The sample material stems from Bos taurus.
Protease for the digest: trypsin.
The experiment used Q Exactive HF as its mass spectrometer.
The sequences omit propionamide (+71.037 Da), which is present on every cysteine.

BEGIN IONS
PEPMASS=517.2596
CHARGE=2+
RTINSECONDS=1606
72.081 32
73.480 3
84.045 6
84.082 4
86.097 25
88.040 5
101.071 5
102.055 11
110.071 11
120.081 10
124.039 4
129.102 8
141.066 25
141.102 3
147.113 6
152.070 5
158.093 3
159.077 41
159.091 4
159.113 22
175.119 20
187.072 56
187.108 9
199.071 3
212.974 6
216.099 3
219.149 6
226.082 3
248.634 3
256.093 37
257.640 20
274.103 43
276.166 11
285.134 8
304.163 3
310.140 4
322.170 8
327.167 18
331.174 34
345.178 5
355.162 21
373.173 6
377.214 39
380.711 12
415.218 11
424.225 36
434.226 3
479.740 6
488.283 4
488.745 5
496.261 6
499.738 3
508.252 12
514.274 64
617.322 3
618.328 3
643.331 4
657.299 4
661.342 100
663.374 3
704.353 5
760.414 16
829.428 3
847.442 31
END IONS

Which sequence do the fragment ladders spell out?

Since the precursor at m/z 517.2596 has charge 2+, its neutral mass is 1032.505 Da.

Beginning at water plus a proton (19.018), read the y ions from the C-terminus:
y1 175.119: +156.101 = R
y2 276.166: +101.047 = T
y3 377.214: +101.048 = T
y4 514.274: +137.060 = H
y5 661.342: +147.068 = F
y6 760.414: +99.072 = V
y7 847.442: +87.028 = S
Going from the last y ion to the whole peptide (MH+): 186.07 = a mass that would fit W, or A + D, or E + G

b series, N-terminal end first, starting from the mass of a proton (1.007):
b? 187.072: +186.065 = a mass that would fit W, or A + D, or E + G
b? 274.103: +87.031 = S
b? 373.173: +99.070 = V
b? 657.299: +284.126 = a mass that would fit F + H
MH+ less water exceeds the last b ion by 358.20, corresponding to a stretch of undetermined residues

These steps get as far as [186.065 Da]SVFHTTR, leaving the gaps open.

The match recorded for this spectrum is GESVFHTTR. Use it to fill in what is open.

186.065: GE, 186.064 by calculation
Whole peptide: calculated 1032.499 Da, measured 1032.505.

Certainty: very strong, 99%
Peak identities: 72.081 (V immonium) | 84.045 (E-H2O immonium) | 102.055 (E immonium) | 110.071 (H immonium) | 120.081 (F immonium) | 158.093 (y(1)-NH3) | 159.077 (a(2)) | 159.113 (int(SV-CO)) | 175.119 (y(1)) | 187.072 (b(2)) | 187.108 (int(SV)) | 248.634 (y(4)-H2O++) | 256.093 (b(3)-H2O) | 257.640 (y(4)++) | 274.103 (b(3)) | 276.166 (y(2)) | 285.134 (int(FH)) | 322.170 (y(5)-H2O++) | 331.174 (y(5)++) | 345.178 (a(4)) | 355.162 (b(4)-H2O) | 373.173 (b(4)) | 377.214 (y(3)) | 380.711 (y(6)++) | 415.218 (y(7)-H2O++) | 424.225 (y(7)++) | 479.740 (y(8)-H2O++) | 488.745 (y(8)++) | 496.261 (y(4)-H2O) | 508.252 (prec-H2O++) | 514.274 (y(4)) | 643.331 (y(5)-H2O) | 657.299 (b(6)) | 661.342 (y(5)) | 760.414 (y(6)) | 829.428 (y(7)-H2O) | 847.442 (y(7))